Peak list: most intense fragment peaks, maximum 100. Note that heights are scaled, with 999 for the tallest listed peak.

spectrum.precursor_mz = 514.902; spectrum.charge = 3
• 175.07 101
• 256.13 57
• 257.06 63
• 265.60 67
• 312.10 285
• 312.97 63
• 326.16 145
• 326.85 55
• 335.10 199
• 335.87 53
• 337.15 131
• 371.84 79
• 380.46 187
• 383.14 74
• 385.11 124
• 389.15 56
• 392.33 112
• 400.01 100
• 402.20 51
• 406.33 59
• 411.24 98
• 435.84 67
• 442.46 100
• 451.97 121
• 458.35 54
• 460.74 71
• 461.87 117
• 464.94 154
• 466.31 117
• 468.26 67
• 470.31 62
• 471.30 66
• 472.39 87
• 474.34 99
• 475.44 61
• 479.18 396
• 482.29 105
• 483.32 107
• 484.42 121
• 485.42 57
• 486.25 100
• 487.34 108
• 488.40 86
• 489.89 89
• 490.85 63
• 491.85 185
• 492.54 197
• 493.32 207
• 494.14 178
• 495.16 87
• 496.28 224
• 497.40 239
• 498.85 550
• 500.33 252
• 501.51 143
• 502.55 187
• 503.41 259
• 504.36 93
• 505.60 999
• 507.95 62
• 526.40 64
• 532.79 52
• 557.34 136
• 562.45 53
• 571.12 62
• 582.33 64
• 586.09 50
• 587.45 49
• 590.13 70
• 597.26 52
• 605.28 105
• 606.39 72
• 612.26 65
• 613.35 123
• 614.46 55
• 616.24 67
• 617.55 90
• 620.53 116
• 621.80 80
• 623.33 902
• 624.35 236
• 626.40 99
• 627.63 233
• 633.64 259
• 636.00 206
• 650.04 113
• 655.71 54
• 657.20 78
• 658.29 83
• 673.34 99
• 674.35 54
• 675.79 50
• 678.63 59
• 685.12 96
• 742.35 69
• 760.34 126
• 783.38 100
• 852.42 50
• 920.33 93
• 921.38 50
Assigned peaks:
mz,ion
623.33,y5
312.10,y2
624.35,y5 isotope
496.28,b4-17
337.15,b5^2+
760.34,b6
385.11,b3
392.33,y6^2+
605.28,y5-18
175.07,y1
783.38,y6
673.34,b5
411.24,y3
920.33,b7
460.74,b7^2+
616.24,b10^2+
435.84,y7^2+
526.40,y4
256.13,b2
674.35,b5 isotope
921.38,b7 isotope
Best match: RVEQC[Carbamidomethyl]SC[Carbamidomethyl]PDVHR
Reliability: very strong, 99%
Other possibilities: nothing close
PTMs: carbamidomethylation on C5 and carbamidomethylation on C7 | Molecular formula: C60H99N23O21S2 | Bond coverage: 9 of 11 | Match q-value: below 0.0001 | Protein's organism: Mus musculus

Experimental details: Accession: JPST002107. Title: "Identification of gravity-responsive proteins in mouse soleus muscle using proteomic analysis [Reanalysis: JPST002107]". Sample species: Mus musculus. Conditions of this sample: strain: C57BL/6J; material: soleus muscle; treatment: hindlimb unloading. The peptides come from proteins digested with trypsin. Instrument used: LTQ Orbitrap Elite. Low-resolution MS/MS; allow 0.5 m/z on fragment masses.